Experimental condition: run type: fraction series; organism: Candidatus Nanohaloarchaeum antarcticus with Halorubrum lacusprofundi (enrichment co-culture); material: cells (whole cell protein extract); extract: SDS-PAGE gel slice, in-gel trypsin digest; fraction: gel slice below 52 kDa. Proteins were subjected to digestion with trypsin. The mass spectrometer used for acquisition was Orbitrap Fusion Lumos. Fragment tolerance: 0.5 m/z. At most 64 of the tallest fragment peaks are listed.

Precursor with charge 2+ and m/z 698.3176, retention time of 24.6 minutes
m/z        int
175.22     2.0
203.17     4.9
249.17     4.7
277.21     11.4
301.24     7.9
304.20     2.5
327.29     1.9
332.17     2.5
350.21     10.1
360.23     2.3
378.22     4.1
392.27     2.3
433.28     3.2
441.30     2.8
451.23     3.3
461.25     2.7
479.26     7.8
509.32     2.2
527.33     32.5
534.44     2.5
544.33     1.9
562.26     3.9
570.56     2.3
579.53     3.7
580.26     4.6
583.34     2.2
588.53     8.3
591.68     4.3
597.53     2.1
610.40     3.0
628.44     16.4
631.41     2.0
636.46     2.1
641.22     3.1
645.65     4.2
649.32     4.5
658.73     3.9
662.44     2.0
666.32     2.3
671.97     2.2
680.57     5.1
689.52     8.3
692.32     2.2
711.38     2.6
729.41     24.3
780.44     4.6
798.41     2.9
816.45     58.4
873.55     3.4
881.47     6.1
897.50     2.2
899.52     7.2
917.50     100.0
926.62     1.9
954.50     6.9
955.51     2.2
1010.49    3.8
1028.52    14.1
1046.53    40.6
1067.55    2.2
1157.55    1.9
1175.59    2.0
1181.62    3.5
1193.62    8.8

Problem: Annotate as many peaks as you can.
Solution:
301.24: y3 +GPK
527.33: y5 +PE
628.44: y6 +T
729.41: y7 +T
816.45: y8 +S
917.50: y9 +T
1046.53: y10 +E
1193.62: y11 +F
597.53: y11(2+)
203.17: b2 +SD
350.21: b3 +F
479.26: b4 +E
580.26: b5 +T
509.32: y5-H2O
610.40: y6-H2O
711.38: y7-H2O
798.41: y8-H2O
899.52: y9-H2O
1028.52: y10-H2O
1175.59: y11-H2O
588.53: y11-H2O(2+)
332.17: b3-H2O
461.25: b4-H2O
562.26: b5-H2O
649.32: b6-H2O
451.23: a4
689.52: precursor-H2O(2+)

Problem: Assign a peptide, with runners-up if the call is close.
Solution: SDFETSTTPEGPK
Confidence: 0.99

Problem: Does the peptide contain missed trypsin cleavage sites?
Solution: None present.

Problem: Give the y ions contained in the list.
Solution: y3, y5, y6, y7, y8, y9, y10 and y11.

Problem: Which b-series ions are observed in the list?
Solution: b2, b3, b4 and b5.